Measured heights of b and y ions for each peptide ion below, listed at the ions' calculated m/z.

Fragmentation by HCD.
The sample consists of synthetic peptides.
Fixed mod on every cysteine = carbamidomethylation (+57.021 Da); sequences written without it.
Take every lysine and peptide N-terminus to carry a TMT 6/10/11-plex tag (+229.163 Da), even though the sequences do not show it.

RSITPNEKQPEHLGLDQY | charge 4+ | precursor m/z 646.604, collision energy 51
182.081 [82] [y1+]
193.639 [36] [b1++]
237.155 [42] [b2++]
293.697 [10] [b3++]
310.140 [2] [y2+]
344.221 [37] [b4++]
386.271 [35] [b1+]
392.748 [6] [b5++]
449.769 [61] [b6++]
462.282 [81] [b8+++]
473.303 [13] [b2+]
504.968 [100] [b9+++]
514.290 [49] [b7++]
537.319 [7] [b10+++]
580.333 [25] [b11+++]
586.387 [8] [b3+]
626.020 [3] [b12+++]
687.435 [13] [b4+]
692.919 [47] [b8++]
756.949 [28] [b9++]
805.475 [3] [b10++]
869.996 [8] [b11++]
898.531 [9] [b6+]
1027.573 [17] [b7+]

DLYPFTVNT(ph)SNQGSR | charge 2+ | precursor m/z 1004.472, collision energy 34
175.119 [8] [y1+]
319.172 [5] [y3+]
345.197 [72] [b1+]
447.231 [6] [y4+]
458.281 [74] [b2+]
561.274 [5] [y5+]
621.345 [100] [b3+]
648.306 [27] [y6+]
718.397 [6] [b4+]
865.466 [10] [b5+]
966.513 [9] [b6+]
1065.582 [7] [b7+]
1179.625 [7] [b8+]

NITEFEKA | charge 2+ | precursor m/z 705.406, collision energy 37
344.213 [100] [b1+]
447.313 [52] [y2+]
457.297 [57] [b2+]
558.345 [33] [b3+]
576.355 [29] [y3+]
660.882 [25] [b7++]
687.387 [72] [b4+]
723.424 [50] [y4+]
834.456 [42] [b5+]
852.466 [30] [y5+]
953.514 [72] [y6+]
963.498 [58] [b6+]
1066.598 [30] [y7+]

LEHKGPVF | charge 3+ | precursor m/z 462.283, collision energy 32
166.086 [7] [y1+]
265.155 [2] [y2+]
305.182 [24] [b3++]
343.254 [6] [b1+]
362.207 [4] [y3+]
419.229 [3] [y4+]
457.276 [3] [y6++]
472.297 [45] [b2+]
483.810 [66] [b4++]
512.321 [100] [b5++]
560.848 [3] [b6++]
609.356 [8] [b3+]
610.382 [9] [b7++]
776.487 [9] [y5+]

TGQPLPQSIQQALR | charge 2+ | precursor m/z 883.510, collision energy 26
175.119 [17] [y1+]
331.218 [17] [b1+]
388.239 [8] [b2+]
516.298 [100] [b3+]
726.435 [58] [b5+]
1040.585 [50] [y9+]
1250.722 [75] [y11+]
1435.802 [17] [y13+]

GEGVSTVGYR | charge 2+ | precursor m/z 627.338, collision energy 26
175.119 [100] [y1+]
287.192 [17] [b1+]
395.204 [11] [y3+]
416.234 [61] [b2+]
473.256 [14] [b3+]
572.324 [34] [b4+]
595.320 [13] [y5+]
659.356 [19] [b5+]
682.352 [19] [y6+]
760.404 [41] [b6+]
781.420 [6] [y7+]
838.442 [72] [y8+]
859.472 [77] [b7+]
916.494 [64] [b8+]
967.484 [13] [y9+]
1079.557 [61] [b9+]

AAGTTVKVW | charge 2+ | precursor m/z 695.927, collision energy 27
301.207 [17] [b1+]
372.244 [11] [b2+]
429.266 [5] [b3+]
530.314 [6] [b4+]
544.347 [45] [b7++]
593.882 [100] [b8++]
631.361 [8] [b5+]
661.423 [12] [y3+]
730.430 [11] [b6+]
760.492 [6] [y4+]
861.540 [8] [y5+]
962.587 [4] [y6+]
1019.609 [16] [y7+]
1090.646 [21] [y8+]

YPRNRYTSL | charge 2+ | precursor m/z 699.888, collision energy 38
132.102 [6] [y1+]
219.134 [19] [y2+]
320.182 [2] [y3+]
380.719 [4] [b4++]
393.234 [100] [b1+]
458.769 [46] [b5++]
503.775 [29] [y8++]
540.301 [8] [b6++]
590.825 [11] [b7++]
634.341 [49] [b8++]
639.346 [17] [y5+]
646.387 [13] [b3+]
753.389 [12] [y6+]
760.430 [8] [b4+]
1006.543 [23] [y8+]

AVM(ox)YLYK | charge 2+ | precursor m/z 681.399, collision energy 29
301.207 [89] [b1+]
376.276 [67] [y1+]
400.276 [100] [b2+]
531.299 [3] [y6++]
539.339 [74] [y2+]
547.311 [36] [b3+]
652.423 [56] [y3+]
710.374 [27] [b4+]
815.486 [54] [y4+]
823.459 [34] [b5+]
962.522 [42] [y5+]
986.522 [19] [b6+]
1061.590 [33] [y6+]

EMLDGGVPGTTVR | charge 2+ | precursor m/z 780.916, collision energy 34
175.119 [43] [y1+]
359.213 [71] [b1+]
490.253 [43] [b2+]
603.337 [14] [b3+]
630.357 [43] [y6+]
718.364 [100] [b4+]
832.407 [43] [b6+]
843.468 [100] [y9+]
931.476 [71] [b7+]
958.495 [29] [y10+]
1071.579 [14] [y11+]
1202.620 [14] [y12+]